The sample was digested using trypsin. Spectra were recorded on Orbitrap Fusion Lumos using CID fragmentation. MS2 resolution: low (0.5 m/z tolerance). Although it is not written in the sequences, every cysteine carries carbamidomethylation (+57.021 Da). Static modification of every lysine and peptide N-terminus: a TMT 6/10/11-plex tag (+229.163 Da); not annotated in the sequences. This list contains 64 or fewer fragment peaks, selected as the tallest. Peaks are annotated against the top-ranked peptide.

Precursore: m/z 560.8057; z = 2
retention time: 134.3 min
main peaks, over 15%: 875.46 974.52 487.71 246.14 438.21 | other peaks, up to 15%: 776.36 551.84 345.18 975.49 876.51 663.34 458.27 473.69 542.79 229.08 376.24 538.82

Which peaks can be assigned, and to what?
y2+ +VQ 246.14 | y3+ +V 345.18 | y4+ +L 458.27 | b3+ +CSW 663.34 | b4+ +L 776.36 | b5+ +V 875.46 | b6+ +V 974.52 | y2-NH3+ 229.08 | precursor-H2O++ 551.84 | b5+ iso1 876.51 | b6+ iso1 975.49

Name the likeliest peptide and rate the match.
- CSWLVVQ 0.99

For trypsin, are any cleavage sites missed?
No, none.

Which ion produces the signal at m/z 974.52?
The peak at m/z 974.52 is the ion b6+, which here means the first 6 residues (CSWLVV), charge 1+.